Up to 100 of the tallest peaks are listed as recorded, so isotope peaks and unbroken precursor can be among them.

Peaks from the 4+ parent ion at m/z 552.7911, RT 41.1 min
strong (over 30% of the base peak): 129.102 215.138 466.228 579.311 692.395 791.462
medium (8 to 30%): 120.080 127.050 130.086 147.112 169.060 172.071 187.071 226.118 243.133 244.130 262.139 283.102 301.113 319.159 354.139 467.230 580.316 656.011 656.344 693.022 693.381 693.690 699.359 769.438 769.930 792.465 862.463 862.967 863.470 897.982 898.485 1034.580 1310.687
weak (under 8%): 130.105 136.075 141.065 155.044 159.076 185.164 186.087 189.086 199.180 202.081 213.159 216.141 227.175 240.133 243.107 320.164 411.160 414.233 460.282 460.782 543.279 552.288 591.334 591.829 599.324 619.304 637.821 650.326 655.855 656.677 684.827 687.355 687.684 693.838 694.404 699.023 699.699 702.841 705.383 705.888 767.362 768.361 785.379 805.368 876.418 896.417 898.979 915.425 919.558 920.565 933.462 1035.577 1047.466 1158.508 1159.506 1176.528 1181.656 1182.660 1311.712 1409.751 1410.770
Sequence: IEGNAGEKVEFDKVLLFGDK
How sure: 99%
PTMs: none
Share of listed intensity explained: 77%
Cleavages seen: 17 of 19
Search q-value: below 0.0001
Precursor neutral mass: 2207.135 Da
Order taken from the database: G3-N4, G6-E7
Ion assignments:
m/z 129.102: y1-H2O
m/z 692.395: y6
m/z 215.138: a2
m/z 579.311: y5
m/z 466.228: y4
m/z 791.462: y7
m/z 319.159: y3
m/z 283.102: int(EGN-H2O)
m/z 120.080: F immonium
m/z 147.112: y1
m/z 243.133: b2
m/z 862.463: y15 2+
m/z 172.071: int(GN)
m/z 656.344: y18 3+ iso1
m/z 130.086: y1-NH3
m/z 862.967: y15 2+ iso1
m/z 792.465: y7 iso1
m/z 897.982: y16 2+
m/z 656.011: y18 3+
m/z 301.113: int(EGN)
m/z 898.485: y16 2+ iso1
m/z 580.316: y5 iso1
m/z 244.130: y2-H2O
m/z 769.438: y13 2+
m/z 467.230: y4 iso1
m/z 863.470: y15 2+ iso2
m/z 1310.687: y11
m/z 187.071: int(EG)
m/z 262.139: y2
m/z 699.359: y19 3+ iso1
m/z 169.060: int(EG-H2O)
m/z 1034.580: y9
m/z 919.558: y8
m/z 591.334: y10 2+
m/z 460.282: y8 2+
m/z 656.677: y18 3+ iso2
m/z 898.979: y16 2+ iso2
m/z 705.383: y12 2+
m/z 227.175: int(LL)
m/z 705.888: y12 2+ iso1
m/z 1181.656: y10
m/z 699.023: y19 3+
m/z 213.159: int(VL)
m/z 1035.577: y9 iso1
m/z 216.141: a2 iso1
m/z 1182.660: y10 iso1
m/z 185.164: int(VL-CO)
m/z 199.180: int(LL-CO)
m/z 414.233: int(GEKV)
m/z 243.107: int(GNA)
m/z 1409.751: y12
m/z 920.565: y8 iso1
m/z 159.076: int(EG-CO)
m/z 130.105: y1-H2O iso1
m/z 320.164: y3 iso1
m/z 699.699: y19 3+ iso2
m/z 186.087: int(NA)
m/z 460.782: y8 2+ iso1
m/z 655.855: y11 2+

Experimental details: Digestion: trypsin. Fragmentation by HCD; spectra measured on Orbitrap Exploris 480.